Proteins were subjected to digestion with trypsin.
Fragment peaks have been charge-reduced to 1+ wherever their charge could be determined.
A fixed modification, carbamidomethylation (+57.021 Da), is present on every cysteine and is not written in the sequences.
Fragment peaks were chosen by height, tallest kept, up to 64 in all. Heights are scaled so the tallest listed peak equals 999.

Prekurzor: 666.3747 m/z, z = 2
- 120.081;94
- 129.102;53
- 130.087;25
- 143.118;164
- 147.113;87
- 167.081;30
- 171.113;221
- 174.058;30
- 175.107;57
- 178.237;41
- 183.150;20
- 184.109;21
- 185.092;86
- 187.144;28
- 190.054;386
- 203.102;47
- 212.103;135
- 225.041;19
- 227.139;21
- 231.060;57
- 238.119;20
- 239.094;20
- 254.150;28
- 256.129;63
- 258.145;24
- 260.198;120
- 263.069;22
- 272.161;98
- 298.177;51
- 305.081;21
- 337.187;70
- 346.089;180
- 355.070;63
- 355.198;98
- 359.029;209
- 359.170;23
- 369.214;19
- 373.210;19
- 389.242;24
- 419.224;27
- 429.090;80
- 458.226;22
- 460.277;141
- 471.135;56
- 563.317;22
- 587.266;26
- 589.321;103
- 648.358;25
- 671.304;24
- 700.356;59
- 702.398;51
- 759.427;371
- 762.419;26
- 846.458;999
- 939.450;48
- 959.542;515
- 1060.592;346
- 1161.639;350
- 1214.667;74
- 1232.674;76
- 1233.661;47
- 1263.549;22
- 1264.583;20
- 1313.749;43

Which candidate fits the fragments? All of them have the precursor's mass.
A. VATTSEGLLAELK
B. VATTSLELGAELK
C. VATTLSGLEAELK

Option C. Matches among the b and y ions: 11 for A, 12 for B and 15 for C.

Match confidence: secure, 99%
Assignments:
147.113	y1 +K
260.198	y2 +L
389.242	y3 +E
460.277	y4 +A
589.321	y5 +E
702.398	y6 +L
759.427	y7 +G
846.458	y8 +S
959.542	y9 +L
1060.592	y10 +T
1161.639	y11 +T
1232.674	y12 +A
171.113	b2 +VA
272.161	b3 +T
373.210	b4 +T
129.102	y1-18
130.087	y1-17
1214.667	y12-18
254.150	b3-18
355.198	b4-18
143.118	a2
175.107	TT-28 internal
185.092	TT-18 internal
203.102	TT internal
258.145	LSG internal